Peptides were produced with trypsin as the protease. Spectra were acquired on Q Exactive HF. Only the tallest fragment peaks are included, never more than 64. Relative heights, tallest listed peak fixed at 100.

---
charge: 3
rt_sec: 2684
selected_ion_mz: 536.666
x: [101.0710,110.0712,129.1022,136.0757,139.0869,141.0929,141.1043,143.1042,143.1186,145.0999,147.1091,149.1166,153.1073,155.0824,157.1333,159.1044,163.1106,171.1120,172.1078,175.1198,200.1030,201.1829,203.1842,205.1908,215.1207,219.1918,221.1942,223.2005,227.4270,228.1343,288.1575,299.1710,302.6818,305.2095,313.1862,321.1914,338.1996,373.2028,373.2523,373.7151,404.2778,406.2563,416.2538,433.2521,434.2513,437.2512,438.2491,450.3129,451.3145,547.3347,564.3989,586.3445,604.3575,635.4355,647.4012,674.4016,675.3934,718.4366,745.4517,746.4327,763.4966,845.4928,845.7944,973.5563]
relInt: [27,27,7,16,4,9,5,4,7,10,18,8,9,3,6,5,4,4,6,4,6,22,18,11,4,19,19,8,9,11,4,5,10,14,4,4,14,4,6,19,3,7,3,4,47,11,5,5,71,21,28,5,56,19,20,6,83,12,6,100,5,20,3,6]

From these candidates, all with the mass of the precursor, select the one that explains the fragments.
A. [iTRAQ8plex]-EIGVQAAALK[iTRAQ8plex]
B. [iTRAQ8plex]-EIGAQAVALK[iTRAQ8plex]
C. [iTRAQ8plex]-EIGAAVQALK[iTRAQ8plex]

[iTRAQ8plex]-EIGAAVQALK[iTRAQ8plex], choice C. In terms of matched b and y ions, the counts are 7 for A, 8 for B and 11 for C.

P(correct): 99%
Matched peaks:
* 746.43 = b5
* 675.39 = b4
* 451.31 = y1
* 604.36 = b3
* 434.25 = b1
* 564.40 = y2
* 101.07 = immonium Q
* 547.33 = b2
* 647.40 = a4
* 845.49 = b6
* 635.44 = y3
* 305.21 = tag ion
* 718.44 = a5
* 228.13 = VQ internal
* 406.26 = a1
* 143.12 = IG-CO internal
* 200.10 = QA internal
* 973.56 = b7
* 172.11 = QA-CO internal
* 586.34 = b3-H2O
* 299.17 = AVQ internal
* 763.50 = y4
* 171.11 = IG internal
* 313.19 = QAL internal